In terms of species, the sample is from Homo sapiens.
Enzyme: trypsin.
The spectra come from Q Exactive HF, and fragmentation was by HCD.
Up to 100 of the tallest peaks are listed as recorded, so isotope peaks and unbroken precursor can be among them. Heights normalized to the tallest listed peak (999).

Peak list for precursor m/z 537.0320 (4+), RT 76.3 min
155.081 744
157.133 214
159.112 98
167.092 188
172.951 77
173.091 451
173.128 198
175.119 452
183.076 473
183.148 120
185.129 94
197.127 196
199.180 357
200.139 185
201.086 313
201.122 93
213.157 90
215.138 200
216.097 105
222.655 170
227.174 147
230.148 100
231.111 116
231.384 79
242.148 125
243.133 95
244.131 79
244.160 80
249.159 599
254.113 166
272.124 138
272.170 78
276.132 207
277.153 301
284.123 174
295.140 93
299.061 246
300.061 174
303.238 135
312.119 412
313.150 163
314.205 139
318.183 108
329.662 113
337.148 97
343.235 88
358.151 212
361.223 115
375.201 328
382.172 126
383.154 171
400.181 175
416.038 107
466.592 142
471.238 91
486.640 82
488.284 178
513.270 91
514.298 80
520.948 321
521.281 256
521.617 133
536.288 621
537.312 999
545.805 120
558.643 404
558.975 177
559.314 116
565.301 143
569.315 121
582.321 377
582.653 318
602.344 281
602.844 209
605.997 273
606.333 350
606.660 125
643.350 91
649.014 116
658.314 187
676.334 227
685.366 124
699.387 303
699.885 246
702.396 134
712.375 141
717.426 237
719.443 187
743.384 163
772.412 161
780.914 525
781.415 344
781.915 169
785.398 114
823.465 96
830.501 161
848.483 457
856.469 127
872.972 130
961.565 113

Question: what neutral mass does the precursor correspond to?
2144.099 Da, calculated as (m/z − 1.00728) × 4.

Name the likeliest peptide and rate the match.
{"EAEAAIYH[Carbamidomethyl]LQLFEELRR": "90%"}

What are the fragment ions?
175.119 (y1); 222.655 (y3(2+)); 702.396 (y5); 545.805 (y8(2+)); 602.344 (y9(2+)); 699.387 (y10(2+)); 466.592 (y10(3+)); 780.914 (y11(2+)); 520.948 (y11(3+)); 558.643 (y12(3+)); 872.972 (y13(2+)); 582.321 (y13(3+)); 605.997 (y14(3+)); 649.014 (y15(3+)); 201.086 (b2); 685.366 (y5-NH3); 772.412 (y11-NH3(2+)); 183.076 (b2-H2O); 312.119 (b3-H2O); 383.154 (b4-H2O); 173.091 (a2); 254.113 (int. AEA-H2O); 272.124 (int. AEA); 471.238 (int. IYH[Carbamidomethyl]); 521.281 (y11(3+)+i); 521.617 (y11(3+)+2i); 558.975 (y12(3+)+i); 559.314 (y12(3+)+2i); 582.653 (y13(3+)+i); 602.844 (y9(2+)+i); 606.333 (y14(3+)+i); 699.885 (y10(2+)+i); 781.415 (y11(2+)+i); 781.915 (y11(2+)+2i)

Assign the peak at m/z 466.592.
For m/z 466.592, the assignment is y10(3+): the last 10 residues (HLQLFEELRR), charge 3+.

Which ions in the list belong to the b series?
b2.